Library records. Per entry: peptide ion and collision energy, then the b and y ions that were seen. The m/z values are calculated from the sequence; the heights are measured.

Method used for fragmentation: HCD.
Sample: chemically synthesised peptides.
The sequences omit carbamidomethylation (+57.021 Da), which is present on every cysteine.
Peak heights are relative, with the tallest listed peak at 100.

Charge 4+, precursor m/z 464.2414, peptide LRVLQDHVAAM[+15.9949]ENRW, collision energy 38
431.748, 100 (b7^2)
516.801, 42 (b9^2)
481.283, 34 (b8^2)
725.430, 29 (b6)
475.241, 28 (y3)
604.284, 19 (y4)
270.192, 12 (b2)
361.198, 12 (y2)
482.345, 11 (b4)
552.320, 11 (b10^2)
862.489, 11 (b7)
369.261, 10 (b3)
610.404, 6 (b5)
458.207, 4 (y11^3)
205.097, 3 (y1)
363.219, 2 (b6^2)

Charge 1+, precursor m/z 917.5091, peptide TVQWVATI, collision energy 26
515.261, 100 (b4)
329.182, 92 (b3)
614.330, 63 (b5)
685.367, 34 (b6)
786.414, 18 (b7)
589.334, 14 (y5)
717.393, 10 (y6)
201.123, 9 (b2)
233.150, 3 (y2)
304.187, 3 (y3)
403.255, 2 (y4)

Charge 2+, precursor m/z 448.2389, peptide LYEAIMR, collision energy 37
619.323, 100 (y5)
490.281, 56 (y4)
175.119, 49 (y1)
782.387, 44 (y6)
306.159, 12 (y2)
419.243, 11 (y3)
277.155, 9 (b2)
477.234, 3 (b4)

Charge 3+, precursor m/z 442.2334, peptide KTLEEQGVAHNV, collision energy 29
440.225, 100 (y4)
596.315, 90 (y6)
601.319, 39 (b5)
472.277, 34 (b4)
369.188, 31 (y3)
786.399, 21 (b7)
539.294, 19 (y5)
343.234, 18 (b3)
365.193, 17 (b6^2)
270.150, 9 (y5^2)
230.150, 7 (b2)
232.129, 7 (y2)
118.086, 5 (y1)
604.307, 5 (b11^2)
729.378, 4 (b6)
301.163, 3 (b5^2)
393.703, 3 (b7^2)
298.661, 2 (y6^2)
547.285, 2 (b10^2)
724.374, 2 (y7)
220.616, 1 (y4^2)

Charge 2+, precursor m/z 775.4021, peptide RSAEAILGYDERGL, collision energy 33
474.267, 100 (y4)
1076.537, 48 (b10)
345.224, 13 (y3)
681.344, 12 (b12^2)
444.220, 11 (b4)
628.341, 9 (b6)
741.425, 9 (b7)
798.447, 5 (b8)
809.379, 5 (y7)
922.463, 5 (y8)
1106.584, 5 (y10)
189.123, 4 (y2)
515.257, 4 (b5)
961.510, 4 (b9)
1205.580, 4 (b11)
1393.696, 4 (y13)
709.855, 3 (b13^2)
1035.547, 3 (y9)
244.140, 2 (b2)
315.178, 2 (b3)
589.294, 2 (y5)
1306.664, 2 (y12)
752.357, 1 (y6)

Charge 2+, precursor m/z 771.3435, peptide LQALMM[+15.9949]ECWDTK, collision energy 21
1300.537, 100 (y10)
242.150, 80 (b2)
1116.416, 65 (y8)
313.187, 54 (b3)
985.375, 37 (y7)
1229.500, 32 (y9)
426.271, 27 (b4)
650.772, 25 (y10^2)
248.160, 21 (y2)
714.801, 18 (y11^2)
363.187, 16 (y3)
557.312, 16 (b5)
838.340, 16 (y6)
1294.526, 13 (b10)
709.297, 12 (y5)
549.267, 9 (y4)
147.113, 8 (y1)
704.347, 8 (b6)
833.390, 7 (b7)
1179.500, 7 (b9)
993.420, 6 (b8)
558.712, 5 (y8^2)